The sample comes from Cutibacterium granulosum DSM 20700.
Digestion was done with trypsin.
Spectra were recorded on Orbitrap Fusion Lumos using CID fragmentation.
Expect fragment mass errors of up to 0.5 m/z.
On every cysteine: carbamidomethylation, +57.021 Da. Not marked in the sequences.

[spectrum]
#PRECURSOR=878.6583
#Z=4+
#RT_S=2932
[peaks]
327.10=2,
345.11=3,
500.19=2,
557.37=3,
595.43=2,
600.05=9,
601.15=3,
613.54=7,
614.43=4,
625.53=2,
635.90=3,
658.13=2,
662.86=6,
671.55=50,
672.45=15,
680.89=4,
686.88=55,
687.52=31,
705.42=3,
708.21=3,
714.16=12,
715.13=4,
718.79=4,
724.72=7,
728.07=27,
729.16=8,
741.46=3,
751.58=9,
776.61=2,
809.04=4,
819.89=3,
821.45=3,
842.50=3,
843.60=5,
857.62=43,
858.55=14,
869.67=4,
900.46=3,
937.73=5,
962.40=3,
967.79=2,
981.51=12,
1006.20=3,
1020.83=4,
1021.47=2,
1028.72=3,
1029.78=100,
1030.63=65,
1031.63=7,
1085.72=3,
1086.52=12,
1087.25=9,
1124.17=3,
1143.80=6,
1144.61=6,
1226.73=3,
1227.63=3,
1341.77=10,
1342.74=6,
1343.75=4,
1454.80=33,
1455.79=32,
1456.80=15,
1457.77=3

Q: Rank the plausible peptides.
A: AAIDELQQHGYDIPSCPDSPQTDEEREIAAR - very strong, 99%

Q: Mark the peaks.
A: 613.54 [b6], 671.55 [b12++], 686.88 [y18+++], 728.07 [b13++], 741.46 [b7], 751.58 [y13++], 776.61 [b14++], 809.04 [y14++], 857.62 [y15++], 869.67 [b8], 937.73 [y16++], 1006.20 [b18++], 1029.78 [y18++], 1143.80 [y20++], 1226.73 [b11], 1227.63 [b11 M+1], 1341.77 [b12], 1342.74 [b12 M+1], 1454.80 [b13], 1455.79 [b13 M+1]

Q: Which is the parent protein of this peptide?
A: Isocitrate dehydrogenase [NADP] (H641_08677, U1EUH2), residues 93 to 123.